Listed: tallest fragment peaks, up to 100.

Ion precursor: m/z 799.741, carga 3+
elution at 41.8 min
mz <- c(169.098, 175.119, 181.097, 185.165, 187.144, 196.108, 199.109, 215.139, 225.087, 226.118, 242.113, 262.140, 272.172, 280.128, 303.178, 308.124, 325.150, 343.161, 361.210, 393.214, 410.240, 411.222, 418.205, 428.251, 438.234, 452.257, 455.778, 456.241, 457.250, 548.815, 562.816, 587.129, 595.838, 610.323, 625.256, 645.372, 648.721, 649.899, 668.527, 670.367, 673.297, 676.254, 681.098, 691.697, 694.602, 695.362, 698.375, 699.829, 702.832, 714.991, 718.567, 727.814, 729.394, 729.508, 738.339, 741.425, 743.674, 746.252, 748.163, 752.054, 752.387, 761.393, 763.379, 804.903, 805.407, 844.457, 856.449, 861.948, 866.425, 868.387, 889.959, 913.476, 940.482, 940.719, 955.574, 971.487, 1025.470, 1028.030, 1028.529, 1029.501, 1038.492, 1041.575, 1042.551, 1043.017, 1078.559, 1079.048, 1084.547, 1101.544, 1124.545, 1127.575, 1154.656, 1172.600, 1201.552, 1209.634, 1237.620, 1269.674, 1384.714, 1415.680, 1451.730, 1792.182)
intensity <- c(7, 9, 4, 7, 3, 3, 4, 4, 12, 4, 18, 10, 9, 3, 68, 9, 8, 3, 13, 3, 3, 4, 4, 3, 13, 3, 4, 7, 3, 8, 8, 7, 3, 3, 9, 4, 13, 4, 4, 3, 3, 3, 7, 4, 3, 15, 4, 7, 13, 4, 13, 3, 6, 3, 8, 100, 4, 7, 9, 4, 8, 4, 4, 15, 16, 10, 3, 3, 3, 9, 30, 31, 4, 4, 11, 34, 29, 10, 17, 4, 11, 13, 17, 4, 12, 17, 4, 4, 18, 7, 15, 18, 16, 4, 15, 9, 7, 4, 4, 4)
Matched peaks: [(175.119, "y1 +R"), (303.178, "y2 +Q"), (418.205, "y3 +D"), (741.425, "y6 +PLL"), (856.449, "y7 +D"), (913.476, "y8 +G"), (1041.575, "y9 +K"), (1154.656, "y10 +L"), (1269.674, "y11 +D"), (1384.714, "y12 +D"), (761.393, "y13 2+ +H"), (804.903, "y14 2+ +S"), (889.959, "y16 2+ +GI"), (971.487, "y17 2+ +Y"), (1028.030, "y18 2+ +L"), (1078.559, "y19 2+ +T"), (242.113, "b2 +(cam)-SP"), (343.161, "b3 +T"), (456.241, "b4 +L"), (752.387, "y13-H2O 2+"), (325.150, "b3-H2O"), (438.234, "b4-H2O"), (428.251, "a4"), (181.097, "int PT-H2O"), (187.144, "int TL-CO"), (199.109, "int PT"), (215.139, "int TL"), (805.407, "y14 2+ isotope"), (1028.529, "y18 2+ isotope")]
Best hit: (cam)-SPTLYGISHDDLKGDPLLDQR
Estimated confidence: 0.70
Neutral mass: 2396.201 Da

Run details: The sample derives from Homo sapiens. Experimental condition: strain: HEK293T; material: cells; treatment: paclitaxel (mitotic arrest); time: mitosis; medium: DMEM with 10% fetal bovine serum; extract: anti-FLAG immunoprecipitation, in-gel digest. The proteins underwent trypsin digestion. Acquisition: HCD on Q Exactive HF.